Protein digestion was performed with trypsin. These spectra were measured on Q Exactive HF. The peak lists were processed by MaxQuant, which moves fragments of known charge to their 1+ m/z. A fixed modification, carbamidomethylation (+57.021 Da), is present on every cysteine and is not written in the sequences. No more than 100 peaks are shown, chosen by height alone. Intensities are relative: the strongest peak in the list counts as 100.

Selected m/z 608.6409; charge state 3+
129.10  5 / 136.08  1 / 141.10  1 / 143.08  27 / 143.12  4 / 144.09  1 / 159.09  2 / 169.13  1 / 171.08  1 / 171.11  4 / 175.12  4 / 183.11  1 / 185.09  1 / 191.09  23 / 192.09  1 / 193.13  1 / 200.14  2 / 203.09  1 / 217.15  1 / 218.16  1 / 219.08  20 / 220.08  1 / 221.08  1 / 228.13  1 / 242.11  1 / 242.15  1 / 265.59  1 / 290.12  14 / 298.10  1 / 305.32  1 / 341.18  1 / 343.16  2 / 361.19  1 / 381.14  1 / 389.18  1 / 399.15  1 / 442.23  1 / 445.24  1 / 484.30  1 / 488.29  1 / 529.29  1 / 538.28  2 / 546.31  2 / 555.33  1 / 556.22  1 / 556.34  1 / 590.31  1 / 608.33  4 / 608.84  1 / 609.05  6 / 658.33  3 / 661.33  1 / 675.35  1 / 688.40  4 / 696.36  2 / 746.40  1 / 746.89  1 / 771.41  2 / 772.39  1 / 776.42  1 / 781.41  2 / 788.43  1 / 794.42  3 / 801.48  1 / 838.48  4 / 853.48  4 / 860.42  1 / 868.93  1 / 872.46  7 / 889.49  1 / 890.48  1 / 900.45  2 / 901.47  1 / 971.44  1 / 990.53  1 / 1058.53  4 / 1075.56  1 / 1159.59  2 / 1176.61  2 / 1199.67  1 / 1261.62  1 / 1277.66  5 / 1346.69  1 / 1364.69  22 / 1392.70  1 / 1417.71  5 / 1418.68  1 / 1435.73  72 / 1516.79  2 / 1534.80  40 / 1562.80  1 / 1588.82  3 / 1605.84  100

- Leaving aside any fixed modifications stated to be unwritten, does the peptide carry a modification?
  No, none.

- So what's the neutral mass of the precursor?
  The expression (m/z − 1.00728) × 3 evaluates to 1822.901 Da.

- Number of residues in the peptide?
  Length: 16 residues.

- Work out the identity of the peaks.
  y14 (1605.84) | y12 (1435.73) | y13 (1534.80) | a2 (191.09) | y11 (1364.69) | b2 (219.08) | b3 (290.12) | y7-NH3 (872.46) | y12-H2O (1417.71) | y10 (1277.66) | internal AV (171.11) | y1 (175.12) | internal AV-CO (143.12) | y8-NH3 (1058.53) | y5-NH3 (658.33) | y14-NH3 (1588.82) | y14-H2O++ (794.42) | y9 (1176.61) | y13-H2O (1516.79) | y4 (546.31) | y6-NH3 (771.41) | y9-NH3 (1159.59) | immonium W (159.09) | y8++ (538.28) | b2 isotope (220.08) | y8 (1075.56) | y11-H2O (1346.69) | y5 (675.35) | b4 (389.18) | internal AVA (242.15) | a2 isotope (192.09) | y7 (889.49) | internal MA (203.09) | y4-NH3 (529.29) | y7++ (445.24) | a4 (361.19)

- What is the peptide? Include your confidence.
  {"SMAVASTTWTIENTRR": "99%"}

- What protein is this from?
  Small secreted protein (BJF96_g6691, A0A2J8D9Z8), residues 27 to 42.

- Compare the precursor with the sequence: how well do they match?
  Calculated m/z: 608.6405; error: +0.7 ppm.